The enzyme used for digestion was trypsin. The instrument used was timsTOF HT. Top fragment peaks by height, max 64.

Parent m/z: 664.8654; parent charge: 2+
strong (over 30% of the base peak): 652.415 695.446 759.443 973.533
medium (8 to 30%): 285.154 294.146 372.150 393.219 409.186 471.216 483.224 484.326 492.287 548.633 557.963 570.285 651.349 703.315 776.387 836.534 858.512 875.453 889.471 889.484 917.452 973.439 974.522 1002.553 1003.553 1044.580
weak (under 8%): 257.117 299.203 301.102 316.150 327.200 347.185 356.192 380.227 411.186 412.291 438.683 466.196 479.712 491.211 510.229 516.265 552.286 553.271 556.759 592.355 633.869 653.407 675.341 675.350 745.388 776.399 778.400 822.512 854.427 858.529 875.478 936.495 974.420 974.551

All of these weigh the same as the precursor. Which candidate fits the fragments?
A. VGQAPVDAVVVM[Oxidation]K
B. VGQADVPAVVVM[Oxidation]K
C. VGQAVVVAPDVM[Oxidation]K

VGQADVPAVVVM[Oxidation]K, option B.

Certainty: confident
Marked peaks: 285.154 b3; 294.146 y2; 356.192 b4; 372.150 int GQAD; 380.227 y7++; 393.219 y3; 471.216 b5; 492.287 y4; 552.286 b6-H2O; 553.271 b6-NH3; 570.285 b6; 695.446 y7-CH4SO; 759.443 y7; 858.512 y8; 973.533 y9; 1044.580 y10